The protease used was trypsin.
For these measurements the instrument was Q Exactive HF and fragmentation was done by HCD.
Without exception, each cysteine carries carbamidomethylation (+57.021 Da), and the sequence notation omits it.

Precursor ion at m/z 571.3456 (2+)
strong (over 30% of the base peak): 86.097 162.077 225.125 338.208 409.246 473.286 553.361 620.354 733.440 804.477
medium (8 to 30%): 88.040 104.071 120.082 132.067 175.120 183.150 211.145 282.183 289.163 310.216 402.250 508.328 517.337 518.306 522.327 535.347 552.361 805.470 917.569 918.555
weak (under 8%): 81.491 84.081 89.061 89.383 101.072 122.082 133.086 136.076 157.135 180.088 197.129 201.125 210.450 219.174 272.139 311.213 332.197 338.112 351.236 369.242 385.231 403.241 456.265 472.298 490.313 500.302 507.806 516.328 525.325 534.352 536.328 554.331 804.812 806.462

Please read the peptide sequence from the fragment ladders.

The precursor ion (m/z 571.3456, charge 2+) has a neutral mass of 1140.677 Da.

y-ion series, C-terminus onward, starting at 19.018 (water plus a proton):
y1 175.120: +156.102 = R
y2 289.163: +114.043 = N
y3 402.250: +113.087 = L/I
y4 473.286: +71.036 = A
y5 620.354: +147.068 = F
y6 733.440: +113.086 = L/I
y7 804.477: +71.037 = A
y8 917.569: +113.092 = L/I
Intact peptide (MH+) less the final y ion: 224.11 = an open gap

Series: b; read from: N-terminus; start: a proton (1.007):
b? 225.125: +224.118 = an open gap
b? 338.208: +113.083 = L/I
b? 409.246: +71.038 = A
b? 522.327: +113.081 = L/I

Together the steps give <224.118>LALFALNR, with each open stretch written as its mass. Each L may be isoleucine.

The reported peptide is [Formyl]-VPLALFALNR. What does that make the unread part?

The gap of 224.118 is [Formyl]-VP, calculated 224.116.
The whole peptide comes to 1140.666 Da, against 1140.677 measured.

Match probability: 90%
Ions assigned: 225.125: b(2), 620.354: y(5), 338.208: b(3), 804.477: y(7), 733.440: y(6), 409.246: b(4), 86.097: imm L/I, 473.286: y(4), 917.569: y(8), 310.216: a(3), 282.183: int. PLA, 183.150: int. PL-CO, 175.120: y(1), 289.163: y(2), 402.250: y(3), 211.145: int. PL, 522.327: b(5), 120.082: imm F, 272.139: y(2)-NH3, 507.806: y(9)++, 332.197: int. ALF, 197.129: a(2), 456.265: y(4)-NH3